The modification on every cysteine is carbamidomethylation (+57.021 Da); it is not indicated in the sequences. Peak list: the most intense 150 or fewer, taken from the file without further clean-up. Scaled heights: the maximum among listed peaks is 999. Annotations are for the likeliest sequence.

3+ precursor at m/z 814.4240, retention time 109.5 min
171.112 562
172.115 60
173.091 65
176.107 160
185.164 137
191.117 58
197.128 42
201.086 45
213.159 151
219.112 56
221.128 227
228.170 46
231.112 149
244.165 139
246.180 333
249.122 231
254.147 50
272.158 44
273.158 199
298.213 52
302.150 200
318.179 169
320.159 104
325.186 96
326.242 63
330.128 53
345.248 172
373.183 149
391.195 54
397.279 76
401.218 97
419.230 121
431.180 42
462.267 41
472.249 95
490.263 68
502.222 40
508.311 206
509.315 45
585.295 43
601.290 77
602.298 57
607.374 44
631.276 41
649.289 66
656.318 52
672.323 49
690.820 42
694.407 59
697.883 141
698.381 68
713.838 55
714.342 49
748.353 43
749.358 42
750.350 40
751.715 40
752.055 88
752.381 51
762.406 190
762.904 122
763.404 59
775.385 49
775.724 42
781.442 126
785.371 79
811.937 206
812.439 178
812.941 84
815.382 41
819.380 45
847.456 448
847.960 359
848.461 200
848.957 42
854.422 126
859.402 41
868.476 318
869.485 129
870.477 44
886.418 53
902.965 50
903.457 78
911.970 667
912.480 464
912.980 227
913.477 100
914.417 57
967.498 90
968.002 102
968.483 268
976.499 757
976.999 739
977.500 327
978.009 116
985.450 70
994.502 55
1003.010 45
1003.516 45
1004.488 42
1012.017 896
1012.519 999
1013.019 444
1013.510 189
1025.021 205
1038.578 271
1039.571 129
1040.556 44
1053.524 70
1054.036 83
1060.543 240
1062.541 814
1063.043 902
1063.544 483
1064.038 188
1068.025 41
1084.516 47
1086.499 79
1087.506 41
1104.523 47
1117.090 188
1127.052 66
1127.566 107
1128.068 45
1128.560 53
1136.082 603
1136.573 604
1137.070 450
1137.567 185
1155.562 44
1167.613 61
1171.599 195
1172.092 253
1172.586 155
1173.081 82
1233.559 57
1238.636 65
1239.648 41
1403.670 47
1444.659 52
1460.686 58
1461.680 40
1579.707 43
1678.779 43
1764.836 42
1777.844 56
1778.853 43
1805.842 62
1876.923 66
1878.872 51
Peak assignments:
y2 +VK	246.180
y3 +V	345.248
y4 +Y	508.311
y5 +V	607.374
y6 +S	694.407
y7 +S	781.442
y8 +S	868.476
y10 +GL	1038.578
y11 +E	1167.613
y12 +A	1238.636
y13++ +R	697.883
y14++ +E	762.406
y15++ +V	811.937
y16++ +A	847.456
y17++ +E	911.970
y18++ +E	976.499
y19++ +A	1012.017
y20++ +T	1062.541
y21++ +F	1136.082
y22++ +A	1171.599
b2 +VA	171.112
b3 +F	318.179
b4 +T	419.230
b5 +A	490.263
b7 +EE	748.353
b8 +A	819.380
b13	1403.670
b14 +G	1460.686
y2-H2O	228.170
y17-H2O++	902.965
y17-NH3++	903.457
y18-H2O++	967.498
y19-H2O++	1003.010
y20-H2O++	1053.524
y21-H2O++	1127.052
y21-NH3++	1127.566
b4-H2O	401.218
b5-H2O	472.249
b6-H2O	601.290
a5	462.267
internal-TA	173.091
internal-AF-CO	191.117
internal-AE	201.086
internal-AF	219.112
internal-FT-CO	221.128
internal-FT-H2O	231.112
internal-FT	249.122
internal-AFT-H2O	302.150
internal-AFT	320.159
internal-AEE	330.128
internal-AFTA	391.195
b2 isotope	172.115
y4 isotope	509.315
b6-H2O isotope	602.298
y13++ isotope	698.381
y14++ isotope	762.904
y14++ 2nd isotope	763.404
y15++ isotope	812.439
y15++ 2nd isotope	812.941
y16++ isotope	847.960
y16++ 2nd isotope	848.461
y16++ 3rd isotope	848.957
y8 isotope	869.485
y18-H2O++ isotope	968.002
y18++ isotope	976.999
y18++ 2nd isotope	977.500
y18++ 3rd isotope	978.009
y19-H2O++ isotope	1003.516
y19++ isotope	1012.519
y19++ 2nd isotope	1013.019
y20++ isotope	1063.043
y20++ 2nd isotope	1063.544
y20++ 3rd isotope	1064.038
y21-NH3++ isotope	1128.068
y21-NH3++ 2nd isotope	1128.560
y21++ isotope	1136.573
y21++ 2nd isotope	1137.070
y21++ 3rd isotope	1137.567
y22++ isotope	1172.092
y22++ 2nd isotope	1172.586
y22++ 3rd isotope	1173.081
y12 isotope	1239.648
b14 isotope	1461.680
Best hit: VAFTAEEAVERAEGLSSSVYVVK (very strong)
Mods: none | Molecular formula: C108H173N27O37 | Calculated monoisotopic mass: 2440.2486 Da | Error: +0.7 ppm | Protein: Succinate--CoA ligase [ADP-forming] subunit beta (sucC, A0ABN3Z9V8) | Residues: 24-46 | Species: Bacillus atrophaeus | Precursor neutral mass: 2440.250 Da | Residues the ladder does not order: V22-K23

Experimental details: organism=Bacillus atrophaeus ATCC 9372. Shotgun proteomics was used to catalogue the proteome of Bacillus atrophaeus spores, a biological indicator used to test decontamination procedures. Four spore protein samples were analysed. Recorded for this sample: strain: ATCC 9372; material: spores; extract: SDS-PAGE single band, trypsin digest. Digestion was done with trypsin. Instrument used: Q Exactive HF.